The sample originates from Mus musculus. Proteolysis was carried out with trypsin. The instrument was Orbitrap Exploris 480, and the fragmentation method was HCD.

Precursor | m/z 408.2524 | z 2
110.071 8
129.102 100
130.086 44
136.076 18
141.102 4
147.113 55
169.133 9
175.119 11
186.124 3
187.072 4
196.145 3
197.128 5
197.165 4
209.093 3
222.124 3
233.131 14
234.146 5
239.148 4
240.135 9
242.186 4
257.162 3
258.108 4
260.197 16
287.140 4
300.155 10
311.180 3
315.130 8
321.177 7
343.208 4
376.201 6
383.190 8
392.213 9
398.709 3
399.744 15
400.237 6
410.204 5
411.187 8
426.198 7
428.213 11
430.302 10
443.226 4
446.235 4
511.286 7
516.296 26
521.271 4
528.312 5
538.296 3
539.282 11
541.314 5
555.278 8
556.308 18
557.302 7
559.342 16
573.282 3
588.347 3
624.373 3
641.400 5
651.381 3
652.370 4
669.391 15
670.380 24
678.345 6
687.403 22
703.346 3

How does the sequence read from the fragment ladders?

The precursor ion at m/z 408.2524 carries charge 2+, so its neutral mass is 814.490 Da.

y-ion series, C-terminus onward, starting at 19.018 (water plus a proton):
y1 147.113: +128.095 = K
y2 260.197: +113.084 = L/I
y4 430.302: +170.105 = a gap that fits A + V, or G + L/I (order open)
y5 559.342: +129.040 = E
y6 687.403: +128.061 = Q
Last y ion to MH+: 128.09 = K

Take a proton (1.007) as the start and read the b series from the N-terminus:
b2 257.162: +256.155 = a gap that fits K + Q (order open)
b(n) 443.226: +186.064 = a gap that fits W, or A + D, or E + G (order open)
b(n) 556.308: +113.082 = L/I
b(n) 669.391: +113.083 = L/I
How far from the last b ion to MH+ minus water? 128.10 = K

The complement of y 430.302 lies 57.02 from b 443.226: G

The peptide assignment is KQEGLLK, for which the calculated mass is 814.491 Da. The steps do not tell L from I, so the letters chosen there are not shown by the ladders.

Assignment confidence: 0.99
Fragment ions: 129.102: y1-H2O+; 147.113: y1+; 130.086: y1-NH3+; 670.380: y6-NH3+; 687.403: y6+; 556.308: b5+; 260.197: y2+; 559.342: y5+; 669.391: b6+; 399.744: parent-NH3++; 428.213: QEGL internal; 539.282: b5-NH3+; 430.302: y4+; 300.155: EGL internal; 240.135: b2-NH3+; 315.130: QEG internal; 426.198: b4-NH3+; 528.312: a5+; 641.400: a6+; 239.148: b2-H2O+; 443.226: b4+; 258.108: QE internal; 242.186: y2-H2O+; 187.072: EG internal; 652.370: b6-NH3+; 257.162: b2+; 538.296: b5-H2O+; 651.381: b6-H2O+